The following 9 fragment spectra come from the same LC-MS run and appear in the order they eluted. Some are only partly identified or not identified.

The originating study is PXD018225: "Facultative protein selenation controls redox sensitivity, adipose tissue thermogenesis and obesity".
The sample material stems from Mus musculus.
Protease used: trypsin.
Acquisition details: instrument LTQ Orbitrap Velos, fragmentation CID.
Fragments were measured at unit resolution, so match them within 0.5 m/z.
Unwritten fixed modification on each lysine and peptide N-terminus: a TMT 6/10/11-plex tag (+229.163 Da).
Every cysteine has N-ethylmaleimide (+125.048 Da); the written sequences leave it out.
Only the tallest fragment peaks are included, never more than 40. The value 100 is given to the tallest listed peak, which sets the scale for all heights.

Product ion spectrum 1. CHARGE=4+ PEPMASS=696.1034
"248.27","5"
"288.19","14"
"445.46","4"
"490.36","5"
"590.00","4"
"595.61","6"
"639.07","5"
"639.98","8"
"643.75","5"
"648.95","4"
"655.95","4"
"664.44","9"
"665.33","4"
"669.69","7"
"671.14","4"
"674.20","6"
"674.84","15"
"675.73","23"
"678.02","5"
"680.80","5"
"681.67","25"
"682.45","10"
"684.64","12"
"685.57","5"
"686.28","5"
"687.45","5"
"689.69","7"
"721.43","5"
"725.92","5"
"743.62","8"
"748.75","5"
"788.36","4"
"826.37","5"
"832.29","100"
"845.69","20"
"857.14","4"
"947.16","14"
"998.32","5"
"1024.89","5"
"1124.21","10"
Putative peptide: none found

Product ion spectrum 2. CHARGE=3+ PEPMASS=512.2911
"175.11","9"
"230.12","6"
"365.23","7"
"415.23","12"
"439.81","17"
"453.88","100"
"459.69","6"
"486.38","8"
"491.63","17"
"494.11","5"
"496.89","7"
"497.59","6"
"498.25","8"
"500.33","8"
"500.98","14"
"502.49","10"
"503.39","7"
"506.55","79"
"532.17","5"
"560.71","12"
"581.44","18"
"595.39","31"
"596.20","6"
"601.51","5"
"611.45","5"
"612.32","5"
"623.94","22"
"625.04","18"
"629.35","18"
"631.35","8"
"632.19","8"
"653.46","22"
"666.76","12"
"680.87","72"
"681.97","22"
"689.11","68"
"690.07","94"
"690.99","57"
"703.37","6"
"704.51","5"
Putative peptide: not identified

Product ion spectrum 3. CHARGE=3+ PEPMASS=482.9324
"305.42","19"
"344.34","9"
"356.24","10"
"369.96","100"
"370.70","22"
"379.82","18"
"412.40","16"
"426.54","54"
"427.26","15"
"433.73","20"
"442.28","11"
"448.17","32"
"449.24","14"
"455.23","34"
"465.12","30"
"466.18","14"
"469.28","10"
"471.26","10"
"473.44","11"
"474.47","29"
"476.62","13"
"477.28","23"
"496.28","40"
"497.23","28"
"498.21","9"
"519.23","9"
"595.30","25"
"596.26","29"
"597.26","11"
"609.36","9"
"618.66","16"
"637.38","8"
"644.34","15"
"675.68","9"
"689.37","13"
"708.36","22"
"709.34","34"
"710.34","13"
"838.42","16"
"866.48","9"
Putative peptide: EHLELFWSR isolated at M+1
Probability correct: 0.25
Other contenders: GHREQGPPPSR, 0.25
Another sequence also explains some of the peaks.
Assigned peaks (top candidate):
ion	m/z
b3++	305.42
b4++	369.96
b5++	426.54
y3+	448.17
precursor-H2O+++	476.62
b2+	496.28
y4+	595.30
b3+	609.36
y5+	708.36

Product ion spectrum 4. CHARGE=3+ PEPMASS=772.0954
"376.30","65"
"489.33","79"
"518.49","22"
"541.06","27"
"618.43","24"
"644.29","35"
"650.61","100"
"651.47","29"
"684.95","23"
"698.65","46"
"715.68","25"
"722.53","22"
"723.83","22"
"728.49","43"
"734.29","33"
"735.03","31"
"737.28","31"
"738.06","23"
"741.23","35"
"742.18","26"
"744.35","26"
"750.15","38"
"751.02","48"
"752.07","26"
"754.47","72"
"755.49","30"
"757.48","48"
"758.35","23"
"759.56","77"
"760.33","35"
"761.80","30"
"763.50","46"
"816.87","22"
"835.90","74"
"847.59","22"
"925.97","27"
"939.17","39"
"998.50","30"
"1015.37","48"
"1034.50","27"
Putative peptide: DATASATPAPPAPPVPPVSSVR
Probability correct: 0.60
Assigned peaks:
ion	m/z
a3+	489.33
y6+	644.29
y13++	650.61
y15++	734.29
y7+	741.23
b16++	835.90
b9+	1015.37
y10+	1034.50

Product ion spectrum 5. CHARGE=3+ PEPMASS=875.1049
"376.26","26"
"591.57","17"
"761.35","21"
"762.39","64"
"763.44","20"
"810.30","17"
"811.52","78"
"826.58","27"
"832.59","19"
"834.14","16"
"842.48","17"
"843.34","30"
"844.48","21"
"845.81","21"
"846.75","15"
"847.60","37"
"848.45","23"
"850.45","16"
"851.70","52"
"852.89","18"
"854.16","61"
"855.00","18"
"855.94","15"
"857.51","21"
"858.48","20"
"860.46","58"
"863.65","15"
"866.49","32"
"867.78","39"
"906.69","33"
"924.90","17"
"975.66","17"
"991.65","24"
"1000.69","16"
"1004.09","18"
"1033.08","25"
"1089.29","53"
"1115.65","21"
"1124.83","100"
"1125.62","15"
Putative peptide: unassigned

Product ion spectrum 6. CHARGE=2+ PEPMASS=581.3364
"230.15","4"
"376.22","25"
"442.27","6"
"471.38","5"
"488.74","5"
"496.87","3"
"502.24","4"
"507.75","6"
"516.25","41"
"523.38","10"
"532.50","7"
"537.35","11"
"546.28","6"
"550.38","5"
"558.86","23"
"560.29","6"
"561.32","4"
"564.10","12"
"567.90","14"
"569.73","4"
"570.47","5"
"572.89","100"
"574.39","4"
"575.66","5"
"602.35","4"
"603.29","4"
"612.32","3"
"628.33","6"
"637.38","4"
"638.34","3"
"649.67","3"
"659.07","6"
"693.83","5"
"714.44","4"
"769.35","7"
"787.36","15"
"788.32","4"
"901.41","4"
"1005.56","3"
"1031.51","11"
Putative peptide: not identified

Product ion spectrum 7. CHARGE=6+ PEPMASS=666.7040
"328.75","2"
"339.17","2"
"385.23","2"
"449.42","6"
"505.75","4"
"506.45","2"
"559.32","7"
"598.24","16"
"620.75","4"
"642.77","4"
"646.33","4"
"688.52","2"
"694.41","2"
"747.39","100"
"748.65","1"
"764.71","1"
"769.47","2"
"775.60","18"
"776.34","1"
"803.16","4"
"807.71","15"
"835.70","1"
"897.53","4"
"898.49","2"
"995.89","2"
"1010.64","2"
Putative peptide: no reliable match

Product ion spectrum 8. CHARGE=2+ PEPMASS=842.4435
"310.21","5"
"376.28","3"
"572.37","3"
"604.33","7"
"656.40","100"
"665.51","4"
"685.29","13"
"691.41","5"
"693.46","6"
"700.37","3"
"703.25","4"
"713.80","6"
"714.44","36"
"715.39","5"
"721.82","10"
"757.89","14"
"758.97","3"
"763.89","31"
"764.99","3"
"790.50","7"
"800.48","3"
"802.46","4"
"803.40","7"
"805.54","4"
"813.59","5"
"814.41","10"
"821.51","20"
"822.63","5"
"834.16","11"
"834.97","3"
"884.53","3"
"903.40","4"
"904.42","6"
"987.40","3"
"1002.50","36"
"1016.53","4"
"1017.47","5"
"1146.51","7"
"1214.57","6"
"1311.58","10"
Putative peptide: no peptide assigned

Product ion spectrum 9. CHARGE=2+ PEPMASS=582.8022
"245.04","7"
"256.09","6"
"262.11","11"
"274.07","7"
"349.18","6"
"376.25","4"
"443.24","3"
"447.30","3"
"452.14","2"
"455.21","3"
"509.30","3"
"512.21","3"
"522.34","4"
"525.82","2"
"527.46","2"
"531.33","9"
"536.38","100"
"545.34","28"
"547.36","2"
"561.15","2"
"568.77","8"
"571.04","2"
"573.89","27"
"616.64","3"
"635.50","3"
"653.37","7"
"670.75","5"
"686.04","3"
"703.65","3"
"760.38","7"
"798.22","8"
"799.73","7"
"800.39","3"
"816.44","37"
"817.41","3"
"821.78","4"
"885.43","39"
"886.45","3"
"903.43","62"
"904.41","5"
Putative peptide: IYFYSWG
Probability correct: 0.55
Assigned peaks:
ion	m/z
y2+	262.11
y3+	349.18
y4+	512.21
precursor-H2O++	573.89
b3-H2O+	635.50
b3+	653.37
b4+	816.44
b4+ iso1	817.41
b5-H2O+	885.43
b5-H2O+ iso1	886.45
b5+	903.43
b5+ iso1	904.41